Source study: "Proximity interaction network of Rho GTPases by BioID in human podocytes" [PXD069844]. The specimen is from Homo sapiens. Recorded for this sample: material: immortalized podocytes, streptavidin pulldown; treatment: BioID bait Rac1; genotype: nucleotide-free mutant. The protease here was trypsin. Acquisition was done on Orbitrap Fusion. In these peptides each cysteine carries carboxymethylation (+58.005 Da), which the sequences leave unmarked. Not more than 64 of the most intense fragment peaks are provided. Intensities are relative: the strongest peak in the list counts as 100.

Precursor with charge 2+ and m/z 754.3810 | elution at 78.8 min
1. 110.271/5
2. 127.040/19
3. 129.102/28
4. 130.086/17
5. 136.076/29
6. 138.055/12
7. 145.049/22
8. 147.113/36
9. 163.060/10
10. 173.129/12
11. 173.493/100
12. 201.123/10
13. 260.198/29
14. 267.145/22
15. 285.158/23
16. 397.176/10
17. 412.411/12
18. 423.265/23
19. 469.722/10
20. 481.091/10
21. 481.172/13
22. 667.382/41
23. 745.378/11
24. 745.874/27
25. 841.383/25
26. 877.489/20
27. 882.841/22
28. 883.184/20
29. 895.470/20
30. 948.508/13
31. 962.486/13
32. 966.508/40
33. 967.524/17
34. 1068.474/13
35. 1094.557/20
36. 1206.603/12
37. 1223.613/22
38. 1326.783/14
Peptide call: (fo)-KQEQANNPFYIK 0.85
Mods: formylation on the N-terminus
Monoisotopic mass: 1506.7467 Da
Mass error: +0.5 ppm
Explained intensity: 56%
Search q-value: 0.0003
From protein: AP-3 complex subunit delta-1 (AP3D1, O14617)
Protein's organism: Homo sapiens
Precursor neutral mass: 1506.747 Da
Order not shown by the fragments: K1-Q2
Identified fragments:
129.102: a1
130.086: y1-NH3
136.076: Imm-Y
147.113: y1
260.198: y2
267.145: b2-H2O
285.158: b2
397.176: b3-NH3
423.265: y3
469.722: b8++
667.382: y5
745.378: precursor-H2O++
745.874: precursor-NH3++
841.383: b7
895.470: y7
966.508: y8
1068.474: b9-NH3
1094.557: y9
1223.613: y10